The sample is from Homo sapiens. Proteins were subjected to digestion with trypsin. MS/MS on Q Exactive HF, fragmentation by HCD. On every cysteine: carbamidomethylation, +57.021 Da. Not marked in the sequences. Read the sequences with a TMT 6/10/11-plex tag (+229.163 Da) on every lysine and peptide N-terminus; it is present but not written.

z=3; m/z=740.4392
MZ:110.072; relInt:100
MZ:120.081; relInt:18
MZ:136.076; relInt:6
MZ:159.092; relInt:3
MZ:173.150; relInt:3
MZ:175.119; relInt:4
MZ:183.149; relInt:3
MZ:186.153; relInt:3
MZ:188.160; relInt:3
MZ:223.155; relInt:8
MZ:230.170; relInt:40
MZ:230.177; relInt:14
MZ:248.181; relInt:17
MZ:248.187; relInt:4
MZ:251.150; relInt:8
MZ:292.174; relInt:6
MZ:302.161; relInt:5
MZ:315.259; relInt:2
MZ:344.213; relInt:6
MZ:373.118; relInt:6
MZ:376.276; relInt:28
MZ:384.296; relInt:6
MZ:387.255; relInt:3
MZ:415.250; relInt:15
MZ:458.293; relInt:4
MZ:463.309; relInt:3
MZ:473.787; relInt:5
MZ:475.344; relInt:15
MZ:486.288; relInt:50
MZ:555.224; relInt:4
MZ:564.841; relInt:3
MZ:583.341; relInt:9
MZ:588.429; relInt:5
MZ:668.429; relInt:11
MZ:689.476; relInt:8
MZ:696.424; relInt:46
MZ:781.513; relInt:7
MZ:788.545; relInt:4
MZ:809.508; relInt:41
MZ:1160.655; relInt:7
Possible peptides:
  NAAPILHLS(-h2o)GMDVTIVK (strong, 90%)
Calculated monoisotopic mass: 2218.2913 Da; Error: +2.0 ppm; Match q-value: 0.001; Source protein: Acylglycerol kinase, mitochondrial (AGK, Q53H12); Residues: 83-99; Taxon: Homo sapiens; Measured neutral mass: 2218.296 Da; Residues whose order the peaks leave open: G10-D12
Peak labels: 376.276 is y1; 475.344 is y2; 588.429 is y3; 689.476 is y4; 788.545 is y5; 1160.655 is y9; 344.213 is b1; 415.250 is b2; 486.288 is b3; 583.341 is b4; 696.424 is b5; 809.508 is b6; 473.787 is b7++; 564.841 is b9++; 387.255 is a2; 458.293 is a3; 668.429 is a5; 781.513 is a6; 223.155 is internal LH-CO; 251.150 is internal LH; 373.118 is internal S(-h2o)GMD; 110.072 is imm H; 230.170 is whole tag